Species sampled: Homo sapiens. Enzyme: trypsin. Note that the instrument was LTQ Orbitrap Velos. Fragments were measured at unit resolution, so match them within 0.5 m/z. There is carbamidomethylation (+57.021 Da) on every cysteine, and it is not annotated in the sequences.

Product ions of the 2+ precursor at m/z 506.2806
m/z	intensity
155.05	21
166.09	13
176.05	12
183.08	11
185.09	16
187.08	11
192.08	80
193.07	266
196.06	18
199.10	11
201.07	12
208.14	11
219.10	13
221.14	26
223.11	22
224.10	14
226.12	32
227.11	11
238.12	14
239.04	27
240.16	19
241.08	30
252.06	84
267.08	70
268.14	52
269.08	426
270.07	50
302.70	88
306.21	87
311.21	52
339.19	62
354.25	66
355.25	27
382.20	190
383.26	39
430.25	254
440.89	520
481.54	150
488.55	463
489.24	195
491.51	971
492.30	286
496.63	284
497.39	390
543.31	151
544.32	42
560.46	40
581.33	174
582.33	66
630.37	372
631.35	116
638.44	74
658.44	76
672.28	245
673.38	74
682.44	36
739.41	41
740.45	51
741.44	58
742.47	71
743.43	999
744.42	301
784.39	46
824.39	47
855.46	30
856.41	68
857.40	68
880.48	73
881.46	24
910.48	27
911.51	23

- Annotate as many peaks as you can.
  155.05,y1 +K(+8.01)
226.12,y2 +A
630.37,y6
743.43,y7 +L
880.48,y8 +H
440.89,y8 2+
269.08,b2 +MH
382.20,b3 +L
658.44,b5 +YL
857.40,b8 +GAA
252.06,b2-NH3
241.08,a2
497.39,prec-H2O 2+
383.26,b3 isotope
631.35,y6 isotope
744.42,y7 isotope
881.46,y8 isotope

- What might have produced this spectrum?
  MHLYLGAAK(+8.01) - very strong

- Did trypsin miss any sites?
  No, none.

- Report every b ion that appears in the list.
  b2, b3, b5 and b8.

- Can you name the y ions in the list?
  y1, y2, y6, y7 and y8.

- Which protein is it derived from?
  Acetyl-CoA carboxylase 1 (ACACA, Q13085), residues 1401 to 1409; the same sequence is also encoded elsewhere (other genes: 1).